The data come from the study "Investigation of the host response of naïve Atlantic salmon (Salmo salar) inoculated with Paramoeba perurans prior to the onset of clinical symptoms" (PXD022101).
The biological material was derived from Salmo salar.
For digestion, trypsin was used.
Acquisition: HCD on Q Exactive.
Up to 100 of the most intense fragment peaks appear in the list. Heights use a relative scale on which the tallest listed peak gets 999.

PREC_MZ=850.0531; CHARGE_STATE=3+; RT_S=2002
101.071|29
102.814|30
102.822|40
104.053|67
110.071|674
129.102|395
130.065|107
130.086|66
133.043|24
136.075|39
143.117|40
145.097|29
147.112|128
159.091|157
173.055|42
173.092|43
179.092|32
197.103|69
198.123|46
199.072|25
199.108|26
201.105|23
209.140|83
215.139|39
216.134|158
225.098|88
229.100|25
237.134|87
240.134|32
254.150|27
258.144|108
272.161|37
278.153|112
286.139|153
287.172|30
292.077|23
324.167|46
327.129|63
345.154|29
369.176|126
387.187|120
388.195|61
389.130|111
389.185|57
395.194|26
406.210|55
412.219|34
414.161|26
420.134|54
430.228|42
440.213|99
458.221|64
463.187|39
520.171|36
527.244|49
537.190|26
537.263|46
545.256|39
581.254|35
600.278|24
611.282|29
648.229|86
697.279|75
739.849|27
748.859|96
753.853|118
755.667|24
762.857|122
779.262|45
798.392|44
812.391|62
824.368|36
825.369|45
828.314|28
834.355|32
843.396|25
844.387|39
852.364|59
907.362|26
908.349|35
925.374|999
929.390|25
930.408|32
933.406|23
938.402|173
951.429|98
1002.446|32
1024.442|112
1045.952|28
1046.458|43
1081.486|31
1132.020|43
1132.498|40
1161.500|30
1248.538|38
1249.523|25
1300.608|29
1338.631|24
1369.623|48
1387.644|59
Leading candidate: DGITASKPEGTGWSHVPMC[+57.0215]MQMK
Confidence in the match: 0.99
Monoisotopic mass: 2547.1379 Da
Precursor mass error: -0.2 ppm
Bond coverage: 15 of 22
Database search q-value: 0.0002
Source protein: Fish-egg lectin isoform X1 (fel, A0ABM3F1X3)
Protein positions: 210-232
Organism: Salmo salar
Explained peaks: 101.071 (imm Q); 104.053 (imm M); 110.071 (imm H); 129.102 (y1-H2O); 130.086 (y1-NH3); 133.043 (imm C(cam)); 145.097 (int(TA-CO)); 147.112 (y1); 159.091 (imm W); 173.055 (b2); 173.092 (int(TA)); 197.103 (int(SH-CO)); 198.123 (int(SK-H2O)); 201.105 (int(PM-CO)); 209.140 (int(HV-CO)); 215.139 (int(IT)); 216.134 (int(SK)); 225.098 (int(SH)); 229.100 (int(PM)); 237.134 (int(HV)); 254.150 (int(GIT-H2O)); 258.144 (a3); 272.161 (int(GIT)); 278.153 (y2); 286.139 (b3); 287.172 (int(ASK)); 292.077 (int(MC[+57.0215])); 324.167 (int(SHV)); 345.154 (int(TGW)); 369.176 (b4-H2O); 387.187 (b4); 389.130 (int(PMC[+57.0215])); 389.185 (y3-NH3); 406.210 (y3); 412.219 (int(KPEG)); 420.134 (int(C[+57.0215]MQ)); 430.228 (a5); 440.213 (b5-H2O); 458.221 (b5); 463.187 (y7^2); 520.171 (int(PMC[+57.0215]M)); 527.244 (b6-H2O); 545.256 (b6); 581.254 (y9^2); 648.229 (int(PMC[+57.0215]MQ)); 697.279 (y5); 753.853 (b15-H2O^2); 762.857 (b15^2); 812.391 (b16^2); 828.314 (y6); 844.387 (precursor-NH3^3); 908.349 (y7-NH3); 925.374 (y7); 929.390 (y16-H2O^2); 938.402 (y16^2); 1002.446 (y17^2); 1024.442 (y8); 1045.952 (y18^2); 1046.458 (y18^2 M+1); 1081.486 (y19^2); 1132.020 (y20^2); 1161.500 (y9); 1248.538 (y10); 1300.608 (b13); 1369.623 (b14-H2O); 1387.644 (b14)